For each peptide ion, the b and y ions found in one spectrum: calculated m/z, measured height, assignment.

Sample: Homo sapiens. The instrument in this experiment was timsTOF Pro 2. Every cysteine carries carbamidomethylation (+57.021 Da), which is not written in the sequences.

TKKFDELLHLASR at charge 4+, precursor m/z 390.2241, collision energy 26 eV
262.151 21.9 (y2)
292.169 72.4 (y5++)
333.188 56.9 (y3)
446.272 100.0 (y4)
469.775 64.2 (y8++)
527.288 56.9 (y9++)
583.331 74.0 (y5)
620.340 44.7 (b5)
696.415 52.1 (y6)
809.499 34.2 (y7)
1053.569 30.9 (y9)
1200.637 42.3 (y10)

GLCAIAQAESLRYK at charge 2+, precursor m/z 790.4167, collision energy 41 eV
331.143 44.9 (b3)
402.181 28.0 (b4)
466.277 27.1 (y3)
515.265 39.0 (b5)
579.361 23.9 (y4)
586.302 22.5 (b6)
666.393 22.5 (y5)
714.360 4.6 (b7)
785.397 18.8 (b8)
795.436 22.9 (y6)
866.473 100.0 (y7)
994.532 15.1 (y8)
1065.569 25.7 (y9)
1178.653 4.6 (y10)
1249.690 31.2 (y11)
1270.657 29.3 (b12)

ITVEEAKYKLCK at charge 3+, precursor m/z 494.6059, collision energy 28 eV
307.143 78.7 (y2)
420.228 50.7 (y3)
420.244 65.4 (y6++)
520.284 100.0 (y8++)
548.323 39.7 (y4)
584.805 47.8 (y9++)
588.337 16.9 (b10++)
634.339 52.9 (y10++)
643.330 33.1 (b6)
684.863 56.6 (y11++)
711.386 33.1 (y5)
839.481 13.2 (y6)
910.518 74.3 (y7)
1039.560 69.1 (y8)
1062.583 44.8 (b9)
1168.603 47.8 (y9)

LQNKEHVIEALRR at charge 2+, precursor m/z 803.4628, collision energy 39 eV
515.341 75.0 (y4)
613.330 27.8 (b5)
644.384 80.6 (y5)
750.389 73.6 (b6)
757.468 30.6 (y6)
849.458 100.0 (b7)
856.536 52.8 (y7)
962.542 88.9 (b8)
993.595 55.6 (y8)
1162.621 77.8 (b10)
1431.807 50.0 (b12)

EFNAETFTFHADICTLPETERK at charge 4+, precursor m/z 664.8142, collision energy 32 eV
277.118 27.2 (b2)
380.203 84.1 (y6++)
391.161 3.1 (b3)
432.257 25.2 (y3)
462.198 15.2 (b4)
533.304 40.0 (y4)
591.241 11.0 (b5)
623.827 39.0 (y10++)
662.347 60.0 (y5)
759.400 100.0 (y6)
785.388 26.2 (y13++)
842.359 32.8 (b14++)
858.922 20.3 (y14++)
872.484 7.2 (y7)
909.446 31.0 (y15++)
949.425 7.9 (b16++)
973.531 16.2 (y8)
1033.504 24.1 (y17++)
1062.473 31.4 (b18++)
1133.562 13.5 (y9)
1177.518 3.4 (b20++)
1410.596 27.9 (b12)

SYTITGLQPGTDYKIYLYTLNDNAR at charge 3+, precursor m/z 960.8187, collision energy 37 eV
251.103 44.4 (b2)
352.150 100.0 (b3)
360.199 67.7 (y3)
465.234 45.5 (b4)
483.736 51.5 (y8++)
566.282 67.7 (b5)
702.353 10.1 (y6)
736.388 60.6 (b7)
803.401 52.5 (y7)
864.446 34.4 (b8)
961.499 80.8 (b9)
966.464 81.8 (y8)
1009.005 69.7 (y17++)
1039.528 32.3 (b18++)
1073.034 60.6 (y18++)
1079.548 69.7 (y9)
1129.576 43.4 (y19++)
1208.611 81.8 (y21++)
1242.611 53.5 (y10)
1315.677 62.6 (y23++)
1353.668 38.4 (b24++)

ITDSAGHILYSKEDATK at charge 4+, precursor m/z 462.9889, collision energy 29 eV
319.198 52.0 (y3)
398.203 34.9 (b8++)
434.225 100.0 (y4)
471.232 63.1 (y8++)
545.257 43.4 (b6)
563.267 20.4 (y5)
584.316 32.2 (y10++)
643.841 71.7 (b12++)
682.315 60.5 (b7)
691.362 35.5 (y6)
716.875 45.4 (y13++)
760.391 16.4 (y14++)
778.394 54.6 (y7)
795.400 24.3 (b8)
817.905 31.6 (y15++)
941.457 32.9 (y8)
1054.542 35.5 (y9)
1167.626 21.7 (y10)

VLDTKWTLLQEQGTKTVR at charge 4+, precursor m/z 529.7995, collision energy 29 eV
375.235 40.4 (y3)
429.234 31.1 (b4)
459.754 51.0 (y8++)
479.274 49.7 (b8++)
503.330 33.1 (y4)
523.783 78.1 (y9++)
580.325 51.0 (y10++)
604.378 25.2 (y5)
636.867 83.4 (y11++)
661.399 100.0 (y6)
687.391 90.1 (y12++)
780.431 83.4 (y13++)
789.458 64.9 (y7)
844.456 27.1 (b7)
844.478 23.2 (y14++)
895.002 63.6 (y15++)
918.500 51.0 (y8)
957.540 33.8 (b8)
971.536 26.5 (b17++)
1046.559 60.9 (y9)
1159.643 39.7 (y10)

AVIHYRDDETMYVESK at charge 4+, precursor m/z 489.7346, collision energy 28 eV
234.145 32.7 (y2)
363.187 36.9 (y3)
428.227 38.7 (b7++)
462.256 100.0 (y4)
485.741 63.7 (b8++)
493.729 50.0 (y8++)
550.262 90.5 (b9++)
551.242 29.2 (y9++)
584.319 45.2 (b5)
600.786 59.5 (b10++)
625.319 52.4 (y5)
855.447 19.0 (b7)
970.474 33.9 (b8)
986.450 36.9 (y8)
1099.517 39.3 (b9)
1200.564 33.3 (b10)
1331.605 32.2 (b11)

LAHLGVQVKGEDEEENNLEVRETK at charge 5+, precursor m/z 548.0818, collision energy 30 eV
494.775 62.4 (y8++)
502.306 52.0 (b10++)
533.304 43.2 (y4)
551.796 91.2 (y9++)
566.827 95.2 (b11++)
616.318 64.0 (y10++)
632.373 64.0 (y5)
719.420 8.8 (b7)
761.415 43.2 (y6)
818.488 15.2 (b8)
874.499 100.0 (y7)
988.542 49.6 (y8)

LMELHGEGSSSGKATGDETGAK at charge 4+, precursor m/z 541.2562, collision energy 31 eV
275.171 66.9 (y3)
374.174 20.9 (b3)
376.219 84.3 (y4)
487.258 33.0 (b4)
489.249 51.3 (y10++)
505.262 40.9 (y5)
604.791 73.0 (y13++)
620.289 24.4 (y6)
624.317 54.8 (b5)
676.818 80.0 (y15++)
677.310 59.1 (y7)
741.339 100.0 (y16++)
769.850 60.0 (y17++)
778.358 81.7 (y8)
810.381 53.9 (b7)
829.378 53.0 (b17++)
838.380 66.1 (y18++)
849.395 94.8 (y9)
977.490 73.0 (y10)
1034.511 32.2 (y11)
1121.543 38.3 (y12)

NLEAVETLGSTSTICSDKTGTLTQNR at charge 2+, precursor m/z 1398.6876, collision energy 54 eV
289.162 74.0 (y2)
357.177 80.5 (b3)
428.214 59.7 (b4)
757.373 32.5 (b7)
870.457 85.7 (b8)
890.469 100.0 (y8)
1220.623 40.3 (y11)

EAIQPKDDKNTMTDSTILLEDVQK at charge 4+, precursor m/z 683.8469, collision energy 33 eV
201.087 21.2 (b2)
275.171 18.1 (y2)
314.171 21.2 (b3)
374.240 11.1 (y3)
422.742 16.3 (y7++)
442.230 35.0 (b4)
489.267 19.9 (y4)
513.267 19.7 (b9++)
618.309 44.0 (y5)
620.812 18.4 (b11++)
686.332 23.1 (b12++)
731.393 100.0 (y6)
736.856 26.7 (b13++)
782.404 18.4 (b7)
794.370 22.0 (b14++)
837.886 15.0 (b15++)
844.477 69.2 (y7)
888.409 18.1 (b16++)
897.431 10.4 (b8)
944.951 15.0 (b17++)
957.562 27.0 (y8)
1001.494 21.0 (b18++)
1025.526 8.3 (b9)
1122.557 7.3 (b20++)
1139.569 12.7 (b10)
1240.617 8.0 (b11)
1361.716 7.8 (y12)
1371.657 9.8 (b12)